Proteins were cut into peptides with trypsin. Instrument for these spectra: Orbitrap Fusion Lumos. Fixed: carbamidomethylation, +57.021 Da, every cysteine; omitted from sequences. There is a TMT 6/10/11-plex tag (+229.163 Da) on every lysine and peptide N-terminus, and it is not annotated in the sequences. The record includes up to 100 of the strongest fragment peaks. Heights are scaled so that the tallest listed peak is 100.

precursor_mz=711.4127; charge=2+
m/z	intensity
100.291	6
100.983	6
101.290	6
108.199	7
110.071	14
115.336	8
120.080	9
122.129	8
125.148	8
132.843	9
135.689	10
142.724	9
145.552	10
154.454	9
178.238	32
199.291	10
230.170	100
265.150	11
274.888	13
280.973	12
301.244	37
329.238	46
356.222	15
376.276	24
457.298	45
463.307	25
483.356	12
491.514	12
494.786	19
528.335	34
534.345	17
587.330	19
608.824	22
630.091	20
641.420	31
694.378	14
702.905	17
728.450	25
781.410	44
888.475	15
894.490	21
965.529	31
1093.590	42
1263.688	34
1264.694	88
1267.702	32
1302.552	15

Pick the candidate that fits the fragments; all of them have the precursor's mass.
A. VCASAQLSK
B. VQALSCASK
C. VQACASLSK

Candidate B. The counts of b and y ions that match are 4 for A, 14 for B and 8 for C.

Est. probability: 99%
Annotation: [(230.170, "tag ion"), (301.244, "a_1"), (329.238, "b_1"), (376.276, "y_1"), (457.298, "b_2"), (463.307, "y_2"), (528.335, "b_3"), (534.345, "y_3"), (641.420, "b_4"), (694.378, "y_4"), (702.905, "precursor-NH3^2"), (728.450, "b_5"), (781.410, "y_5"), (888.475, "b_6"), (894.490, "y_6"), (965.529, "y_7"), (1093.590, "y_8")]